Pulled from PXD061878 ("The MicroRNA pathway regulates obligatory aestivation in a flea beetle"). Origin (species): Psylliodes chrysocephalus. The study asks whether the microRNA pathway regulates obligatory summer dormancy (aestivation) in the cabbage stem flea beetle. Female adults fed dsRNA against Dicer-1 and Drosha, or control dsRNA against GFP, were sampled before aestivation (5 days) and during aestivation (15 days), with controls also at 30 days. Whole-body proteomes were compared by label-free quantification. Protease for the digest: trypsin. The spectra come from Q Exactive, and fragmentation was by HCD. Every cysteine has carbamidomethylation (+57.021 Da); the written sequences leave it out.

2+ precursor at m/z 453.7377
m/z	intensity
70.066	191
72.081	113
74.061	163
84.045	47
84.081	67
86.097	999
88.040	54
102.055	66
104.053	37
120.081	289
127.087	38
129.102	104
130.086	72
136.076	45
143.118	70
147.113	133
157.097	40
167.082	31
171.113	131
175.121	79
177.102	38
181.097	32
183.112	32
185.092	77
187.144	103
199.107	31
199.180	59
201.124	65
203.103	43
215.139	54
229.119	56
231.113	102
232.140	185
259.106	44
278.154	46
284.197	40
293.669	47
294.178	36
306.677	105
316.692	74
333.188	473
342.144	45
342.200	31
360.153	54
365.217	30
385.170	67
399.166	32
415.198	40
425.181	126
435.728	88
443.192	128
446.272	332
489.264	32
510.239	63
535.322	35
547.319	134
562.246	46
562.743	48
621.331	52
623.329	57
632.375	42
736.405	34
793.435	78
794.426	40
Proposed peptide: (pyro)-QFTTLTGR 99%
Modifications: cyclisation to pyroglutamate on the N-terminus
Calculated mass: 905.4607 Da
Error: +0.2 ppm
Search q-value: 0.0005
Stretches of unproven order: Q1-F2
Matched peaks: 175.12 = y1; 232.14 = y2; 333.19 = y3; 446.27 = y4; 547.32 = y5; 259.11 = b2; 360.15 = b3; 342.14 = b3-H2O; 443.19 = b4-H2O; 84.05 = a1; 231.11 = a2; 185.09 = TT-H2O internal; 187.14 = TL-CO internal; 203.10 = TT internal; 215.14 = TL internal; 74.06 = immonium T; 86.10 = immonium L/I; 120.08 = immonium F